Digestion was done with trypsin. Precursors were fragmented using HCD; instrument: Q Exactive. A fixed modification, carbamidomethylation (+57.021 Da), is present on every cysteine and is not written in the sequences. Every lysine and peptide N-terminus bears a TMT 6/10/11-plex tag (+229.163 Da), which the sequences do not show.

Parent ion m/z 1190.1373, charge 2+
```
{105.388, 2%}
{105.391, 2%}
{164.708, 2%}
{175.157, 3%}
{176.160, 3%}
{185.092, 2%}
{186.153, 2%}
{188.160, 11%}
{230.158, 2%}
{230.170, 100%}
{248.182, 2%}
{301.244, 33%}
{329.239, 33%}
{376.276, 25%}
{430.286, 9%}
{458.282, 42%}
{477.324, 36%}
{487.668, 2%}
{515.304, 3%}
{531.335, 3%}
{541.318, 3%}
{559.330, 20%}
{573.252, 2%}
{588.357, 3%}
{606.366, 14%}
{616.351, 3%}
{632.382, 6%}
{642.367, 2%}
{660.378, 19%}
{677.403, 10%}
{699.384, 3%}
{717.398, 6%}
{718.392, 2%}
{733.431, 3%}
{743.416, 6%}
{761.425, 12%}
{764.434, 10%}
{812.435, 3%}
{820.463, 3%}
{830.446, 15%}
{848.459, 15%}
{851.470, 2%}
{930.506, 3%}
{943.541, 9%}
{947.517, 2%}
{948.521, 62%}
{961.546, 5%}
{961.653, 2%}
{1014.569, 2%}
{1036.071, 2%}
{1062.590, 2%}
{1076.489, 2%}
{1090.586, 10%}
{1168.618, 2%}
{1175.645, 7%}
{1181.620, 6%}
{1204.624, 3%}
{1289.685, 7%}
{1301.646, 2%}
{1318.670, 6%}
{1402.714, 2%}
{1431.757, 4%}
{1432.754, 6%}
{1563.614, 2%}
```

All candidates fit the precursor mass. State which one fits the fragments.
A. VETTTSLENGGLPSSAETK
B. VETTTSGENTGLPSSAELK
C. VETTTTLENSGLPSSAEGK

Best fit: A
Matches among the b and y ions: 20 for A, 8 for B and 6 for C.

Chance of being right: 0.99
Labelled peaks: y1 at 376.276 | y2 at 477.324 | y3 at 606.366 | y4 at 677.403 | y5 at 764.434 | y6 at 851.470 | y7 at 948.521 | y10 at 1175.645 | y11 at 1289.685 | b1 at 329.239 | b2 at 458.282 | b3 at 559.330 | b4 at 660.378 | b5 at 761.425 | b6 at 848.459 | b7 at 961.546 | b8 at 1090.586 | b9 at 1204.624 | b11 at 1318.670 | b12 at 1431.757 | y3-H2O at 588.357 | y7-H2O at 930.506 | b3-H2O at 541.318 | b4-H2O at 642.367 | b5-H2O at 743.416 | b6-H2O at 830.446 | b11-NH3 at 1301.646 | a1 at 301.244 | a2 at 430.286 | a3 at 531.335 | a4 at 632.382 | a5 at 733.431 | a6 at 820.463 | a8 at 1062.590 | prec-NH3^2 at 1181.620 | internal PS at 185.092 | internal PSSAET at 573.252 | whole tag at 230.170 | b12+i at 1432.754